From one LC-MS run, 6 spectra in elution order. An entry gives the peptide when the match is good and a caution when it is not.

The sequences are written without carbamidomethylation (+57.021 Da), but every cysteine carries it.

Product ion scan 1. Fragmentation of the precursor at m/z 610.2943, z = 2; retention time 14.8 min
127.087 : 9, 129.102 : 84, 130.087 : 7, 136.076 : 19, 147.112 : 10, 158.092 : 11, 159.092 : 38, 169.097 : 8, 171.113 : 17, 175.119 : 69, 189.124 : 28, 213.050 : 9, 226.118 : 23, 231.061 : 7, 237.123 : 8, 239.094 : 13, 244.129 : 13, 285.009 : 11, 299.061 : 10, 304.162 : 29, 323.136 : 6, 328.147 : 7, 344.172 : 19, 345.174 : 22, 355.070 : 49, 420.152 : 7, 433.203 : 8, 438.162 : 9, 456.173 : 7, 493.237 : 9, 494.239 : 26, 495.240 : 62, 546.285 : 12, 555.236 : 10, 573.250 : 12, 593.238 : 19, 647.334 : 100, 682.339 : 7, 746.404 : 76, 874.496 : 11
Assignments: {"y1 +R": 175.119, "y2 +E": 304.162, "y3 +E": 433.203, "y4 +L": 546.285, "y5 +T": 647.334, "y6 +V": 746.404, "y7 +K": 874.496, "b2 +(fo)-SD": 231.061, "b5 +DKV": 573.250, "y1-NH3": 158.092, "b2-H2O": 213.050, "b4-H2O": 456.173, "b5-H2O": 555.236, "int(DK)": 244.129}
Top hit: (fo)-SDDKVTLEER
Confidence in the match: 0.80
Lower-ranked matches: S(fo)DDKVTLEER (prob. 0.10)

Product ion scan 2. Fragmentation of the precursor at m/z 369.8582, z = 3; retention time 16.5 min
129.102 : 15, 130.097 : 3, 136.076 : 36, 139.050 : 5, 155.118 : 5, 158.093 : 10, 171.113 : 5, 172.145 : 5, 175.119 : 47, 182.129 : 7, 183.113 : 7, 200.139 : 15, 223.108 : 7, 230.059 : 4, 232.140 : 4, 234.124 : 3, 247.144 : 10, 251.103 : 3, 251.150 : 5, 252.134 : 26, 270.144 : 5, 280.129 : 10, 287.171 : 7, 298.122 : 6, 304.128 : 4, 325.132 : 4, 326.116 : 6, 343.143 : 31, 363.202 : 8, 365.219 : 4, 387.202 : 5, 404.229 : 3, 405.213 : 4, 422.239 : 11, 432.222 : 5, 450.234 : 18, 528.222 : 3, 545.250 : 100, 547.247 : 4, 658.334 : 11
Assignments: {"y1 +R": 175.119, "y4 +D(-h2o)CI": 545.250, "y5 +L": 658.334, "b2 +KA": 200.139, "b3 +S": 287.171, "b4 +Y": 450.234, "y1-NH3": 158.093, "y4-NH3": 528.222, "b2-H2O": 182.129, "b2-NH3": 183.113, "b3-NH3": 270.144, "b4-H2O": 432.222, "a2": 172.145, "a4": 422.239, "int(SY-CO)": 223.108, "int(SY)": 251.103, "immonium Y": 136.076}
Top hit: KASYLD(-h2o)CIR
Confidence in the match: 0.90

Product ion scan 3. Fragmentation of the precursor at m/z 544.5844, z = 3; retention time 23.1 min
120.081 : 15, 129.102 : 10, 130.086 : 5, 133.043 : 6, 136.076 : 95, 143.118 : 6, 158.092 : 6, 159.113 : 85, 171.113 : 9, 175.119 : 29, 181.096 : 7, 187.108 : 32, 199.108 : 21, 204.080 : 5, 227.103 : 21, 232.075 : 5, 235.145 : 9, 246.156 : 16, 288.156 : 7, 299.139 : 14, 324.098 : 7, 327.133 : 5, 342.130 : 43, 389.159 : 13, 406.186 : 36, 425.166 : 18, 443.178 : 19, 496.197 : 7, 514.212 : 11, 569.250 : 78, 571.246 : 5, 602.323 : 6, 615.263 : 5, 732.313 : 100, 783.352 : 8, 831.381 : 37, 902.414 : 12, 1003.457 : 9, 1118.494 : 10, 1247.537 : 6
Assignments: {"y1 +R": 175.119, "y2 +A": 246.156, "y3 +C": 406.186, "y4 +Y": 569.250, "y5 +Y": 732.313, "y6 +V": 831.381, "y7 +A": 902.414, "y8 +T": 1003.457, "y9 +D": 1118.494, "y10 +E": 1247.537, "b2 +SV": 187.108, "b3 +T": 288.156, "y1-NH3": 158.092, "y3-NH3": 389.159, "y10-H2O++": 615.263, "b8-H2O": 783.352, "a2": 159.113, "int(AV-CO)": 143.118, "int(AV)": 171.113, "int(TP-H2O)": 181.096, "int(TP)": 199.108, "int(CA-CO)": 204.080, "int(PE)": 227.103, "int(CA)": 232.075, "int(YY-CO)": 299.139, "int(YC)": 324.098, "int(YY)": 327.133, "int(PED)": 342.130, "int(TPED)": 443.178, "int(PEDTA)": 514.212, "immonium C(cam)": 133.043, "immonium Y": 136.076}
Top hit: SVTPEDTAVYYCAR
Confidence in the match: 0.99

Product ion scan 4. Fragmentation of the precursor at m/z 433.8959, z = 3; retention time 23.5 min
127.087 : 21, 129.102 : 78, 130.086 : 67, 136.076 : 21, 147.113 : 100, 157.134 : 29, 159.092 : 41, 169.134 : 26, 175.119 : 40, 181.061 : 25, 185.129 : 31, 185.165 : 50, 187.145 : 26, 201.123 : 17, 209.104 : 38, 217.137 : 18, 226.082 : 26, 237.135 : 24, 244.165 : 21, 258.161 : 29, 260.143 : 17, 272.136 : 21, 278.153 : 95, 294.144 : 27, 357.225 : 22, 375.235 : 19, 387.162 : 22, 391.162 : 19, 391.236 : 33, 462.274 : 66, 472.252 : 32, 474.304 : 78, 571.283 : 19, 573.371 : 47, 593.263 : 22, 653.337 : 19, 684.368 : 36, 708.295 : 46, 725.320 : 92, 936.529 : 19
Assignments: {"y1 +K": 147.113, "y2 +M": 278.153, "y3 +L": 391.236, "y4 +A": 462.274, "b2 +(pyro)-EN": 226.082, "b6": 725.320, "y1-H2O": 129.102, "y1-NH3": 130.086, "y2-H2O": 260.143, "y8-H2O++": 472.252, "b5-NH3": 593.263, "b6-NH3": 708.295, "int(DRD)": 387.162}
Top hit: (pyro)-ENLDRDIALMK
Confidence in the match: 0.50

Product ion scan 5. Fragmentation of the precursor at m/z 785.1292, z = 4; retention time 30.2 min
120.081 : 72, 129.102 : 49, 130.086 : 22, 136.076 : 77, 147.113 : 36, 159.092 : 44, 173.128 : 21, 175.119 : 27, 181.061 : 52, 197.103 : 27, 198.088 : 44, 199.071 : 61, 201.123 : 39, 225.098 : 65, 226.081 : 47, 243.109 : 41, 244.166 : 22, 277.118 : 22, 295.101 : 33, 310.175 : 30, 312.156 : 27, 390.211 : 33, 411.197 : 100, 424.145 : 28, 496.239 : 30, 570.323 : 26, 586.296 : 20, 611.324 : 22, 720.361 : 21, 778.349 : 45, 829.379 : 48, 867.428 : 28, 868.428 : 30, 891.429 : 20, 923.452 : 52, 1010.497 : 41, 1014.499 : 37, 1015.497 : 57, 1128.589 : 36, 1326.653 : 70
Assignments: {"y1 +R": 175.119, "y3 +NT": 390.211, "y6 +CLD": 778.349, "y7 +L": 891.429, "b2 +HS": 225.098, "b5 +TIF": 586.296, "b7 +EN": 829.379, "a2": 197.103, "immonium F": 120.081, "immonium Y": 136.076}
Top hit: HSTIFENLAN(deam)KADRDQYELLCLDNTR
Confidence in the match: 0.25
Lower-ranked matches: HSTIFENLANKADRDQ(deam)YELLCLDNTR (prob. 0.10)

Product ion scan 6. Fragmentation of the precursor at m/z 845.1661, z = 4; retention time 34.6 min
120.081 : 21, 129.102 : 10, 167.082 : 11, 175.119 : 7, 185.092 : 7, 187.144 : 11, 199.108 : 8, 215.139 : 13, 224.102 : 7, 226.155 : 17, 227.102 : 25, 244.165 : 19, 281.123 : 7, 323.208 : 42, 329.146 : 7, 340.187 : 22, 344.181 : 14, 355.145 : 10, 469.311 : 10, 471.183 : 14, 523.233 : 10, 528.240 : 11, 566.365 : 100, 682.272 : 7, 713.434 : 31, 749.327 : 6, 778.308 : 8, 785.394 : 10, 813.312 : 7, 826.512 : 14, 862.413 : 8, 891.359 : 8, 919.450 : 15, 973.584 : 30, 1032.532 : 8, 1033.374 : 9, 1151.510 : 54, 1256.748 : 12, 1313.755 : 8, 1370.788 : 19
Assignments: {"y2 +PK": 244.165, "y4 +PK": 469.311, "y5 +P": 566.365, "y6 +F": 713.434, "y7 +L": 826.512, "y8 +F": 973.584, "y11 +PSV": 1256.748, "y12 +G": 1313.755, "y13 +G": 1370.788, "b8": 1033.374, "b13++": 778.308, "b15++ +PE": 891.359, "y1-H2O": 129.102, "y2-H2O": 226.155, "int(PS-H2O)": 167.082, "int(PS)": 185.092, "int(PE-CO)": 199.108, "int(PE)": 227.102, "int(PPK)": 323.208, "int(PEL)": 340.187, "int(CPP)": 355.145, "int(PPCPA)": 523.233, "immonium F": 120.081}
Top hit: (carb)-SCDKTHTCPPCPAPELLGGPSVFLFPPKPK
Confidence in the match: 0.35

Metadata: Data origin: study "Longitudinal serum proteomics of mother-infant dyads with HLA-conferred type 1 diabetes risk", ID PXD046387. Taxon: Homo sapiens. Experimental condition: material: serum; clinical group: HLA-conferred type 1 diabetes risk; time: time of delivery. The digesting enzyme was trypsin. MS2 spectra: HCD, acquired on Q Exactive HF.